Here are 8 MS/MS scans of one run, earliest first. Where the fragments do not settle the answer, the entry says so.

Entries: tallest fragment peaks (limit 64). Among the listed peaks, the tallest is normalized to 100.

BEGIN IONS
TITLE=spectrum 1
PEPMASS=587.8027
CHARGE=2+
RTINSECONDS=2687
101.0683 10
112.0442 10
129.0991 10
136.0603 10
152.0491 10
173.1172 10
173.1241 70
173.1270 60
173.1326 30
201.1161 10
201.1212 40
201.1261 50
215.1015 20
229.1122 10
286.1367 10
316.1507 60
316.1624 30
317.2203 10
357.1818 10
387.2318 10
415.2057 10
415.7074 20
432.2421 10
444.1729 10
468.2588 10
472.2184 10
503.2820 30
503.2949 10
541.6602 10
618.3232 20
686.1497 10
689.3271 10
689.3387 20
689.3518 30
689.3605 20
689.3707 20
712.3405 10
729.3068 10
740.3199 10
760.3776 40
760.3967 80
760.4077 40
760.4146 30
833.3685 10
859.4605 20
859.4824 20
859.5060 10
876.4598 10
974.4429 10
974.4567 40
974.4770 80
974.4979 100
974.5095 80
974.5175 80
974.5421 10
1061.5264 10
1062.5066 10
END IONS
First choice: TVDVAADGEAVK (99%)
Interpreted peaks:
317.2203  y(3)
503.2820  y(5)
689.3518  y(7)
760.3776  y(8)
859.4605  y(9)
974.4770  y(10)
201.1212  b(2)
316.1507  b(3)
173.1270  a(2)

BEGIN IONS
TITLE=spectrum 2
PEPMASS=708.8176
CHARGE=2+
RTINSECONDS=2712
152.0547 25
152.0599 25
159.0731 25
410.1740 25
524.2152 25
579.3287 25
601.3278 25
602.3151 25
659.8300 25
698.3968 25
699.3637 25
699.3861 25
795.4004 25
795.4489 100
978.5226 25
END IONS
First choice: GGPEGGS[+79.9663]PPPSLER (60%); or another sequence or form (40%)
Interpreted peaks:
601.3278  y(5)
698.3968  y(6)
795.4489  y(7)
524.2152  b(7)-H3PO4
659.8300  precursor-H3PO4 2+

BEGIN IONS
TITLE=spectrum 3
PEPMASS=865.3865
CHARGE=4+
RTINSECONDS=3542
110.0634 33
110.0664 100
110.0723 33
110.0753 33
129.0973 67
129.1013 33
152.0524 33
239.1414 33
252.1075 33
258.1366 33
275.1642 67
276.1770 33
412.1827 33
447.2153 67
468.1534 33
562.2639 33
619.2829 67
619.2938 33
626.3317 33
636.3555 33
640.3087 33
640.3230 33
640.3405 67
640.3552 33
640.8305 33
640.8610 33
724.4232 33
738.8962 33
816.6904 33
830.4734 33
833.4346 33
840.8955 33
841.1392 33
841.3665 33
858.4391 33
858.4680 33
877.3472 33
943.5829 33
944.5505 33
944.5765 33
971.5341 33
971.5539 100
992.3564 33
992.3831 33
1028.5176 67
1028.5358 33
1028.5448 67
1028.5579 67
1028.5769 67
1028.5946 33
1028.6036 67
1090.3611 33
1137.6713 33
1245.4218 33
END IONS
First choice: YARPEQLLGHNPVS[+79.9663]VNNKS[+79.9663]SDDEEGDGDQK (35%); or YARPEQLLGHNPVSVNNKS[+79.9663]S[+79.9663]DDEEGDGDQK (30%); or YARPEQLLGHNPVS[+79.9663]VNNKSS[+79.9663]DDEEGDGDQK (25%)
The site of the modification is ambiguous.
Interpreted peaks, assuming the first:
275.1642  y(2)
447.2153  y(4)
877.3472  y(8)
992.3831  y(9)
992.3564  y(17) 2+
858.4391  b(7)
971.5341  b(8)
1028.5579  b(9)
640.3230  b(11) 2+
619.2938  b(16) 3+
129.1013  y(1)-H2O
1090.3611  y(10)-NH3
110.0723  imm. H
640.8305  b(11) 2+ isotope

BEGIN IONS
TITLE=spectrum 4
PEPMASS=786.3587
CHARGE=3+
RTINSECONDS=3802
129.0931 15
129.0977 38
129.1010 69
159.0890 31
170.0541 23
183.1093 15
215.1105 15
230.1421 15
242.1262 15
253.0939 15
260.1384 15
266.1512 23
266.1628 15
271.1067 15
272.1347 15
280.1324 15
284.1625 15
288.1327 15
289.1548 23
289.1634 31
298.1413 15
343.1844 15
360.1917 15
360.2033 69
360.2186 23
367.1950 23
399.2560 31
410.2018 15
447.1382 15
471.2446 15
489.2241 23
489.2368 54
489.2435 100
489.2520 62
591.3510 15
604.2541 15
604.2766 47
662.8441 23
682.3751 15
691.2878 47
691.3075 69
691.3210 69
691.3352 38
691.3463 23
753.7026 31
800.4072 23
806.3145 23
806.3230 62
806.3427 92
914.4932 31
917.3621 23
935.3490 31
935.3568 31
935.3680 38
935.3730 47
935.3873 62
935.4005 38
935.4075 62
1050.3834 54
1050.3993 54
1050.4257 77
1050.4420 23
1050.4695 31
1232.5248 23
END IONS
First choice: WTKPS[+79.9663]VTNISLDEDSDEAGGR (40%); or WTKPSVTNIS[+79.9663]LDEDSDEAGGR (25%); or WTKPSVT[+79.9663]NISLDEDSDEAGGR (20%); or another sequence or form (15%)
The site of the modification is ambiguous.
Interpreted peaks, assuming the first:
289.1634  y(3)
360.2033  y(4)
489.2435  y(5)
604.2766  y(6)
691.3075  y(7)
806.3230  y(8)
935.3680  y(9)
1050.3993  y(10)
288.1327  b(2)
215.1105  y(2)-NH3
272.1347  y(3)-NH3
917.3621  y(9)-H2O
1232.5248  y(12)-H2O
662.8441  b(12)-H3PO4 2+
260.1384  a(2)
753.7026  precursor-H3PO4 3+
447.1382  internal-DEDS
159.0890  imm. W

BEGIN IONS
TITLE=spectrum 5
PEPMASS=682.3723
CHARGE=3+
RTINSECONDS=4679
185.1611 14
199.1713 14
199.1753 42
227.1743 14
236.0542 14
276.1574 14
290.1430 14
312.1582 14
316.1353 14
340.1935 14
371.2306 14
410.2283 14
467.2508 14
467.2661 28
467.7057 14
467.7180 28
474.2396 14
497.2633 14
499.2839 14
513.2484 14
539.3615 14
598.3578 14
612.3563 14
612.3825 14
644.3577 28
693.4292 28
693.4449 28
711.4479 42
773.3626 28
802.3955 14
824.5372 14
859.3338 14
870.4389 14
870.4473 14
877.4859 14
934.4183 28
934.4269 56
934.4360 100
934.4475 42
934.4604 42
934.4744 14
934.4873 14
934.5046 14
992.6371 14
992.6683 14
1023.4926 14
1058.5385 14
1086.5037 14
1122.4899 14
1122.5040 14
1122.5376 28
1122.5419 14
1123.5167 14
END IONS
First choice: ILGGTGIVIVSTPEGLM[+15.9949]TDR (90%)
Interpreted peaks:
290.1430  y(2)
934.4269  y(8)
467.7180  y(8) 2+
1122.5040  y(10)
227.1743  b(2)
499.2839  b(6)
612.3825  b(7)
711.4479  b(8)
824.5372  b(9)
693.4292  b(8)-H2O
371.2306  internal-TGIV
1123.5167  y(10) isotope

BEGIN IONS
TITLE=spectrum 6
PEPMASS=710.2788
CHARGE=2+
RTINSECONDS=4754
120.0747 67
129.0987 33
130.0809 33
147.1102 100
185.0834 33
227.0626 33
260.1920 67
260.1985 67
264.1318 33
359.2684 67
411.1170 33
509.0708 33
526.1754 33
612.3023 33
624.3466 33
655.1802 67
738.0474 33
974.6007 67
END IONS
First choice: [+42.0106]-S[+79.9663]DS[+79.9663]DDEPLVLK (90%)
Interpreted peaks:
147.1102  y(1)
260.1985  y(2)
359.2684  y(3)
227.0626  b(2)-H3PO4

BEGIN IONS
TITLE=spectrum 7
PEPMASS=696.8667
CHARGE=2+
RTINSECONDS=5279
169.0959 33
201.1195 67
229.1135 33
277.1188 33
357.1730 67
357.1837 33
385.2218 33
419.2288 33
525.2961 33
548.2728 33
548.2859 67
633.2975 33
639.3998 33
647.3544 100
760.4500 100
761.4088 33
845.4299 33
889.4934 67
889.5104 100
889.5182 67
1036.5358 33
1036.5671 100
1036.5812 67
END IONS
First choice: DLQFELVEPFR (99%)
Interpreted peaks:
548.2859  y(4)
647.3544  y(5)
760.4500  y(6)
889.4934  y(7)
1036.5358  y(8)
357.1730  b(3)
633.2975  b(5)
845.4299  b(7)
201.1195  a(2)
277.1188  internal-FE

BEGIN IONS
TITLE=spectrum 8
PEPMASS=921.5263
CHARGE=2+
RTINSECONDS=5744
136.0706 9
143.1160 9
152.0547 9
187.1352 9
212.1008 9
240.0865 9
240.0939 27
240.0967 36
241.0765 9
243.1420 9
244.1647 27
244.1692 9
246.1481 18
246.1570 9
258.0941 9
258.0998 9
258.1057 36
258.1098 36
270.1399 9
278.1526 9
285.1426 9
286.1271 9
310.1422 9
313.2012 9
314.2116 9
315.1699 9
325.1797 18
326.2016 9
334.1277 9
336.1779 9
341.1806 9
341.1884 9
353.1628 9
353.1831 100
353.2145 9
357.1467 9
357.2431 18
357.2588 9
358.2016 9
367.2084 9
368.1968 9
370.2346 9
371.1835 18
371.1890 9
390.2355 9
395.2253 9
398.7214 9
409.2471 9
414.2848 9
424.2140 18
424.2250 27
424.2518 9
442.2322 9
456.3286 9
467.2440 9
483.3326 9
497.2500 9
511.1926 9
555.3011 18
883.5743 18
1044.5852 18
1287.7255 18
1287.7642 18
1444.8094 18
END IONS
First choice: EQLAIGEFANSLLVLPK (90%)
Interpreted peaks:
244.1647  y(2)
357.2431  y(3)
883.5743  y(8)
1287.7255  y(12)
258.1098  b(2)
371.1890  b(3)
442.2322  b(4)
240.0967  b(2)-H2O
353.1831  b(3)-H2O
424.2140  b(4)-H2O

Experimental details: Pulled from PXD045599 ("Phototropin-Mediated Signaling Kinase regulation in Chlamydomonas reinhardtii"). The biological material was derived from Chlamydomonas reinhardtii. Proteins were subjected to digestion with trypsin. The experiment used TripleTOF 5600 as its mass spectrometer.